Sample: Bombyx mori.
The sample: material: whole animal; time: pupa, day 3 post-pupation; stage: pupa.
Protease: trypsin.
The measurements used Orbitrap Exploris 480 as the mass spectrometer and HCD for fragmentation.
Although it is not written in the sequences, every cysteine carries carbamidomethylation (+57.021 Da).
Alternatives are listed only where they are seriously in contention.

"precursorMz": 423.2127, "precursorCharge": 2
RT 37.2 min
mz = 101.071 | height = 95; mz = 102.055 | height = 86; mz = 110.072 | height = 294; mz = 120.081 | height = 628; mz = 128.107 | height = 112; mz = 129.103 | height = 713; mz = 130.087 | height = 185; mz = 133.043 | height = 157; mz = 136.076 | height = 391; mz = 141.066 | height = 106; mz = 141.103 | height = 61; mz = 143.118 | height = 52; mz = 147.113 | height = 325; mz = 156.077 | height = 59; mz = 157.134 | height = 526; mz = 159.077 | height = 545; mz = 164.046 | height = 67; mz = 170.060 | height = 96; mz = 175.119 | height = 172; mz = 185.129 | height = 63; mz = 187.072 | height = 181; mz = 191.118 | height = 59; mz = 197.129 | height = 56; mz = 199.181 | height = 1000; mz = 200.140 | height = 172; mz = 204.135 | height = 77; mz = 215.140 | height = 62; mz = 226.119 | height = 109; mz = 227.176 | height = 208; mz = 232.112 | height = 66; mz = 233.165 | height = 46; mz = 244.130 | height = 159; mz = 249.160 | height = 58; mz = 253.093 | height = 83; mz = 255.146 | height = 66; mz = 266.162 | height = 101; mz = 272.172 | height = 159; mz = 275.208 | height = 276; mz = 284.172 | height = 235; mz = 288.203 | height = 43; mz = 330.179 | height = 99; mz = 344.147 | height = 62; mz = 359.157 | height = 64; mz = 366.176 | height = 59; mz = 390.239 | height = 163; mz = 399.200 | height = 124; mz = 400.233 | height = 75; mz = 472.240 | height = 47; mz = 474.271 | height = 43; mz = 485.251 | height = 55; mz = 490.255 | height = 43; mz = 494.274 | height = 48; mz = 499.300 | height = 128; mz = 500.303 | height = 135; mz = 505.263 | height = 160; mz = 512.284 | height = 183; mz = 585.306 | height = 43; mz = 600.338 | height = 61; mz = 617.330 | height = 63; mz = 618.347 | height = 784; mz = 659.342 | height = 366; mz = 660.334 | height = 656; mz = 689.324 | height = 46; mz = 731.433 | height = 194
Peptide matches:
* DAFLDHK, probability 0.99
Modifications: none; Error: +3.5 ppm; Explained intensity: 32%; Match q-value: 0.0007; From protein: CRAL-TRIO domain-containing protein (A0A8R1WMT8); Precursor neutral mass: 844.411 Da
Ions assigned: 129.103: y1-H2O, 120.081: Imm-F, 159.077: a2, 147.113: y1, 110.072: Imm-H, 284.172: y2, 130.087: y1-NH3, 512.284: y4, 187.072: b2, 399.200: y3, 266.162: y2-H2O, 330.179: y5++, 366.176: internal LDH, 494.274: y4-H2O